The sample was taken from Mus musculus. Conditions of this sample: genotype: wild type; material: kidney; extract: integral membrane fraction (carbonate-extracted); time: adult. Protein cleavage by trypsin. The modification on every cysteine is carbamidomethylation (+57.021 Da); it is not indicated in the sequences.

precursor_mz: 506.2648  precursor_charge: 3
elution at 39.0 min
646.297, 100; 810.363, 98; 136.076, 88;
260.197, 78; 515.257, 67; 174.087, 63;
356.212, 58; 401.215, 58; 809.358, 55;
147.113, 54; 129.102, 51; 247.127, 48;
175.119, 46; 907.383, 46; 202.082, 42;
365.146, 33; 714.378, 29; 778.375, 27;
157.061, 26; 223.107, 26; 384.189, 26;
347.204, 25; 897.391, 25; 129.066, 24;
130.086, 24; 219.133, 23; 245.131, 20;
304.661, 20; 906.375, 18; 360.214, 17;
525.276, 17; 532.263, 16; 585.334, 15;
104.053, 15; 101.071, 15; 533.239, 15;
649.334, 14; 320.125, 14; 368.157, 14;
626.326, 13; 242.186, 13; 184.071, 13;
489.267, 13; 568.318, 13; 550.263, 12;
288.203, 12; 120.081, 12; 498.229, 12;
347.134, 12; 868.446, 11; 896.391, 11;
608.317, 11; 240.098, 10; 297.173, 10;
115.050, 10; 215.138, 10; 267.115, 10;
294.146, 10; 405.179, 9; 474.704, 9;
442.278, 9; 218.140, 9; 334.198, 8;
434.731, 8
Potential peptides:
1. (+27.99)-RKPDTIEVQQM(+15.99)K | weak
2. RK(+27.99)PDTIEVQQM(+15.99)K | very weak
Measured neutral mass: 1515.773 Da
Fragment matches for the leading candidate:
- 101.071: immonium Q
- 104.053: immonium M
- 129.102: y1-H2O
- 130.086: y1-NH3
- 147.113: y1
- 294.146: y2
- 304.661: b5-H2O++
- 405.179: y3-NH3
- 434.731: b7++
- 525.276: b4
- 533.239: y4-NH3
- 550.263: y4
- 585.334: y5-CH4SO
- 608.317: b5-H2O
- 626.326: b5
- 649.334: y5
- 714.378: y6-CH4SO
- 778.375: y6
- 868.446: b7